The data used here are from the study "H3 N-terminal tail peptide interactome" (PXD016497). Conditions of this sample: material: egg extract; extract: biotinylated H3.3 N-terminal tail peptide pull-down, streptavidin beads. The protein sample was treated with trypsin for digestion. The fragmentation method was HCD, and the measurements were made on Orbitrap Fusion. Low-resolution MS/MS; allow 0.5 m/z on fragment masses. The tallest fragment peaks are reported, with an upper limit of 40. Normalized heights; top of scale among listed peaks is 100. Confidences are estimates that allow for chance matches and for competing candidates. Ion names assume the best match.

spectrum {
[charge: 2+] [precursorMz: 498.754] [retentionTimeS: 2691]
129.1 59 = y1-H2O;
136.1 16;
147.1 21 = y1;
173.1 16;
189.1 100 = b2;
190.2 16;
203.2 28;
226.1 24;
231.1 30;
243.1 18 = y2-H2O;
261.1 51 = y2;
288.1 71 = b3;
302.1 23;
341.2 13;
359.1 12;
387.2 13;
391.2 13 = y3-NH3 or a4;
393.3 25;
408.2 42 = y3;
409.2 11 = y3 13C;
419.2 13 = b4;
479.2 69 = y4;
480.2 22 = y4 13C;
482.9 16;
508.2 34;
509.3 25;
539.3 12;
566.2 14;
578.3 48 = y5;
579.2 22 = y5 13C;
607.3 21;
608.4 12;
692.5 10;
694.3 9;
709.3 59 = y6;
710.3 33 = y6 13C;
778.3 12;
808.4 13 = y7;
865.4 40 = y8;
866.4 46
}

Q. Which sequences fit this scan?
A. {"MGVMVAFNK": "99%"}

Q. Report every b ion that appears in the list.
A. b2, b3 and b4.

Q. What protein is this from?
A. acetyl-CoA carboxylase (LOC108715603, A0A1L8HZX3), residues 1334 to 1342.

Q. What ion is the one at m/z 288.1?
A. Identity of m/z 288.1: b3 - the first 3 residues (MGV), charge 1+.

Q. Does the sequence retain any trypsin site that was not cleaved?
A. None.